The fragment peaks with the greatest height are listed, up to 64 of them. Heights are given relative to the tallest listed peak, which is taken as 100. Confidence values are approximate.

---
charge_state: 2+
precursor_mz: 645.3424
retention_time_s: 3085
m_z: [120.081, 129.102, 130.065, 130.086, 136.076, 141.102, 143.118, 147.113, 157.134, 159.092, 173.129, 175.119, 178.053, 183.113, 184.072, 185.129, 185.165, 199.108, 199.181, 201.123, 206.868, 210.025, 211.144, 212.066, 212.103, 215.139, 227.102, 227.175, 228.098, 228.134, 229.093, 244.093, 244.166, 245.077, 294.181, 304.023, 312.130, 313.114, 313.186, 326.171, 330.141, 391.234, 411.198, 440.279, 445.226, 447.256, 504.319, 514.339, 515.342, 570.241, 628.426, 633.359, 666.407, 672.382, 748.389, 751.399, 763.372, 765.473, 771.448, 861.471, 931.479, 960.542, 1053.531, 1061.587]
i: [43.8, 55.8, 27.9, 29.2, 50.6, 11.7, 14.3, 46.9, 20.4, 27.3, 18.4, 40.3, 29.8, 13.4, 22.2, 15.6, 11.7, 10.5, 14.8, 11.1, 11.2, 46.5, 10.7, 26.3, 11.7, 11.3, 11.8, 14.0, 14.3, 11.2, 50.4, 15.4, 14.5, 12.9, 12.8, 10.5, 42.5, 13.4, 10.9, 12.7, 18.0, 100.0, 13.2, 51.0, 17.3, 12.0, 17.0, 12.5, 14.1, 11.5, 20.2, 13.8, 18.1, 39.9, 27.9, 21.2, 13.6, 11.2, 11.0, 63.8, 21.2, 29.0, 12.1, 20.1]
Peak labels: y1 (147.113), y2 (294.181), y3 (391.234), y4 (504.319), y5 (633.359), y6 (748.389), y7 (861.471), y8 (960.542), y9 (1061.587), b2 (229.093), b3 (330.141), y1-H2O (129.102), y1-NH3 (130.086), b2-NH3 (212.066), b3-H2O (312.130), b3-NH3 (313.114), b4-H2O (411.198), imm(F) (120.081)
Plausible peptides: {"NNTVIDELPFK": "99%"}
Modified residues: none | Molecular formula: C58H92N14O19 | Precursor mass error: +3.0 ppm | Bond coverage: 9 of 10 | Protein: GRB2-associated-binding protein 2 (GAB2, Q9UQC2) | Protein positions: 532-542 | Precursor neutral mass: 1288.670 Da

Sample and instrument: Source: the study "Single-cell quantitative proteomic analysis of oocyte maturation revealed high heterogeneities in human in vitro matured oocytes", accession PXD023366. The specimen is from Homo sapiens. Sample conditions: material: oocyte (single cell); time: germinal vesicle stage; treatment: none (immature). The sample was digested using trypsin. The mass spectrometer used was Q Exactive HF, with HCD as the fragmentation method.